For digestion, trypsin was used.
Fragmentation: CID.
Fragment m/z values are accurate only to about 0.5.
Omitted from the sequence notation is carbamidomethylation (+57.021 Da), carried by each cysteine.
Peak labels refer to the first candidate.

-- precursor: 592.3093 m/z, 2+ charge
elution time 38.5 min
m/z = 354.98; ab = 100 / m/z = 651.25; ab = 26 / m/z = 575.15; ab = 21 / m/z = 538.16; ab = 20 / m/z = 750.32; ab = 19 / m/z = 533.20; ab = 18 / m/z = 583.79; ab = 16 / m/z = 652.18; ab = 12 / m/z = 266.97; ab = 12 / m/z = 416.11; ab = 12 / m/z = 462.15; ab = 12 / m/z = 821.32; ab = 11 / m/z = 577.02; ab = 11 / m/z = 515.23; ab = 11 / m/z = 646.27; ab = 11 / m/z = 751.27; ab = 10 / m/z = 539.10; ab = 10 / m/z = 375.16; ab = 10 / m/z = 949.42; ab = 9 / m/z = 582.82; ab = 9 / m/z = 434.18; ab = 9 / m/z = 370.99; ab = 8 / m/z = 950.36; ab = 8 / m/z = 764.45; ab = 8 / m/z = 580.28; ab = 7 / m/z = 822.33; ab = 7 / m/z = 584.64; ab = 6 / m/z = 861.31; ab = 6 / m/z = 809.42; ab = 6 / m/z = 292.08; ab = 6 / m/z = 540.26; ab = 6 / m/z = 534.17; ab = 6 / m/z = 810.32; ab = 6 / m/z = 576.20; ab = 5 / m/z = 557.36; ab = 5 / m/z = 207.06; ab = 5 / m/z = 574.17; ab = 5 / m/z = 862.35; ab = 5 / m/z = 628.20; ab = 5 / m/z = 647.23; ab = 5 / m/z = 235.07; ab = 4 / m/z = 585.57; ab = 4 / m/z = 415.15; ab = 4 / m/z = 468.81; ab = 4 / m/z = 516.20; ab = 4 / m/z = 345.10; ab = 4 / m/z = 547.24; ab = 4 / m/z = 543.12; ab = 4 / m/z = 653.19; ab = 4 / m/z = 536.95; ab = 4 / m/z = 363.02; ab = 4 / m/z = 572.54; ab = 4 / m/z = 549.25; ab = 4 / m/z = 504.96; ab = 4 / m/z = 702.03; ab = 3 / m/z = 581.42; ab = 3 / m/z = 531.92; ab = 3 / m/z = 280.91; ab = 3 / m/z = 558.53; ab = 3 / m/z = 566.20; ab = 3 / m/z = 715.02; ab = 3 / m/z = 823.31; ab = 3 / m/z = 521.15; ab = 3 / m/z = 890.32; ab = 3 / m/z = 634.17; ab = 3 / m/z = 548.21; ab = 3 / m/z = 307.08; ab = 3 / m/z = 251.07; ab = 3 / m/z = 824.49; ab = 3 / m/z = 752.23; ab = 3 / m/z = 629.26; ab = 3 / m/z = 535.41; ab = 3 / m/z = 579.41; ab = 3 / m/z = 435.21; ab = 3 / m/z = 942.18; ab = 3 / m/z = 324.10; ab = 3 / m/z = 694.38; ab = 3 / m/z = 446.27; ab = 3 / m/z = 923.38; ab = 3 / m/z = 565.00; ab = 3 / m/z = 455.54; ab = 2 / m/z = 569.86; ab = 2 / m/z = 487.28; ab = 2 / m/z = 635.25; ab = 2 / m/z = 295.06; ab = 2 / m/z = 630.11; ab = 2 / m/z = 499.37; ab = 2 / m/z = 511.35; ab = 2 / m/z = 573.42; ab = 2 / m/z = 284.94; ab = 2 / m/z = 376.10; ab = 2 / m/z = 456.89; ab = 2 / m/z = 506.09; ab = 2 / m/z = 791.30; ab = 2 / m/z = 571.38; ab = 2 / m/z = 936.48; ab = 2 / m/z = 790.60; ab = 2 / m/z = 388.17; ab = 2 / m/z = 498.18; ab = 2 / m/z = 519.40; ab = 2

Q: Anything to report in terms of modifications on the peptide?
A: No, nothing to report.

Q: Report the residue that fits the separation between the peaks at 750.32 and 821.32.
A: For a gap of 71.00, the match is alanine (A), with residue mass 71.04.

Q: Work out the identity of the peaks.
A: 375.16 is y3 +NNK | 538.16 is y4 +Y | 651.25 is y5 +I | 750.32 is y6 +V | 821.32 is y7 +A | 949.42 is y9 +GA | 235.07 is b2 +SF | 292.08 is b3 +G | 363.02 is b4 +A | 434.18 is b5 +A | 533.20 is b6 +V | 646.27 is b7 +I | 809.42 is b8 +Y | 923.38 is b9 +N | 521.15 is y4-NH3 | 345.10 is b4-H2O | 416.11 is b5-H2O | 515.23 is b6-H2O | 791.30 is b8-H2O | 207.06 is a2 | 376.10 is y3 13C | 435.21 is b5 13C | 516.20 is b6-H2O 13C | 534.17 is b6 13C | 647.23 is b7 13C | 652.18 is y5 13C | 751.27 is y6 13C | 822.33 is y7 13C

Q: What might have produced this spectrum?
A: SFGAAVIYNNK
Assignment confidence: confident

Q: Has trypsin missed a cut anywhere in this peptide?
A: No, none.

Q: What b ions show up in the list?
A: b2, b3, b4, b5, b6, b7, b8 and b9.

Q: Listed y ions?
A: y3, y4, y5, y6, y7 and y9.